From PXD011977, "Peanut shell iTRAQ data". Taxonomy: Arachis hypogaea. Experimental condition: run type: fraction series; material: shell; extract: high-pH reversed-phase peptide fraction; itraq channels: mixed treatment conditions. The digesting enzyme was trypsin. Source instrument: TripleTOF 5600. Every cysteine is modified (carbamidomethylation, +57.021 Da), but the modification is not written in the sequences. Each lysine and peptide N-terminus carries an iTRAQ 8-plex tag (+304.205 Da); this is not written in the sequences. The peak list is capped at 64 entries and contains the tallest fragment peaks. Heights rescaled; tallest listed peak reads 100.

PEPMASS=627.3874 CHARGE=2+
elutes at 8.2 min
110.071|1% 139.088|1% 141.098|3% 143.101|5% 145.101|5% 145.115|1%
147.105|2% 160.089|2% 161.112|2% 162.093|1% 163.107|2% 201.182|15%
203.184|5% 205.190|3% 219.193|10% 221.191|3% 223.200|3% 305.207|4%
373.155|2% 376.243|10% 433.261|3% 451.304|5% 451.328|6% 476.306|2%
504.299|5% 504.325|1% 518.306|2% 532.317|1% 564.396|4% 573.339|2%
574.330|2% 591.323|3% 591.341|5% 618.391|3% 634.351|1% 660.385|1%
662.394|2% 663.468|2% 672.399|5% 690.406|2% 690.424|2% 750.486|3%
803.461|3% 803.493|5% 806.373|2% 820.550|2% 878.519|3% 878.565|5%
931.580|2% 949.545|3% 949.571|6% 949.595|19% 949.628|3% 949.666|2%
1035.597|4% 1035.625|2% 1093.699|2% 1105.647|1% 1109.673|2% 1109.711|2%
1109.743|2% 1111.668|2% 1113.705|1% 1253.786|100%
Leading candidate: AGASVLK, 99%
Modified residues: only the fixed ones | Formula: C42[13C]14H100N14[15N]2O15 | Calculated monoisotopic mass: 1252.7964 Da | Matched intensity: 52%
Assignments:
cleaved tag: 305.207
b1: 376.243
b2: 433.261
y1: 451.328
a3: 476.306
b3: 504.299
y2: 564.396
b4-H2O: 573.339
b4: 591.341
prec-H2O++: 618.391
y3: 663.468
b5-H2O: 672.399
b5: 690.406
y4: 750.486
b6: 803.493
y6: 878.565
prec: 1253.786